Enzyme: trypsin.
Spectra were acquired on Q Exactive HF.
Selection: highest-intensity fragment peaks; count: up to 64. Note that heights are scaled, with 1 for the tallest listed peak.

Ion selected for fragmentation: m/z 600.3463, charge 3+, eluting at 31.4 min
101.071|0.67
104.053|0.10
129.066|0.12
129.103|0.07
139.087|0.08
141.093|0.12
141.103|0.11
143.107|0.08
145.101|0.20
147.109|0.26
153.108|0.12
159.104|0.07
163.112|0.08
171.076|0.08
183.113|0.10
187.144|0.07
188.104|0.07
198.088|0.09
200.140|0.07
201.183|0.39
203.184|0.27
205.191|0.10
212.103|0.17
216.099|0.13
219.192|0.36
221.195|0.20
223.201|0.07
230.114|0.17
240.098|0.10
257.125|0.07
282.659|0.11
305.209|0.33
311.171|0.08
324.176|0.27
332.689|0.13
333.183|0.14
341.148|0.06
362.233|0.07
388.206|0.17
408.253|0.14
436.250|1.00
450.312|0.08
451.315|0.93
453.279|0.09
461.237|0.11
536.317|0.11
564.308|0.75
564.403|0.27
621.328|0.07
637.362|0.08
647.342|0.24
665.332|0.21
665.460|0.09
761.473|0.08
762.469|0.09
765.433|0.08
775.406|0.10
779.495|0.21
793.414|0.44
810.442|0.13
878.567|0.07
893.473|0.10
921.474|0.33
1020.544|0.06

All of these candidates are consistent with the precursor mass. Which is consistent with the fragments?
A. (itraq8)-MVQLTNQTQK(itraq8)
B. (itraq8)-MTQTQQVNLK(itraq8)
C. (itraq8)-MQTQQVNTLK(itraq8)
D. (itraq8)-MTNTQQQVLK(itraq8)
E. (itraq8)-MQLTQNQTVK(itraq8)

It's C: (itraq8)-MQTQQVNTLK(itraq8). Matched b and y ions by option: 2 for A, 3 for B, 10 for C, 3 for D and 5 for E.

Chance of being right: 0.99
Explained peaks: [(101.071, "Q immonium"), (104.053, "M immonium"), (188.104, "internal NT-CO"), (198.088, "internal NT-H2O"), (212.103, "internal QT-H2O"), (216.099, "internal NT"), (230.114, "internal QT"), (257.125, "internal QQ"), (408.253, "a_1"), (436.250, "b_1"), (451.315, "y_1"), (536.317, "a_2"), (564.308, "b_2"), (564.403, "y_2"), (637.362, "a_3"), (647.342, "b_3-H2O"), (665.460, "y_3"), (761.473, "y_4-H2O"), (762.469, "y_4-NH3"), (775.406, "b_4-H2O"), (779.495, "y_4"), (793.414, "b_4"), (878.567, "y_5"), (893.473, "a_5"), (921.474, "b_5"), (1020.544, "b_6")]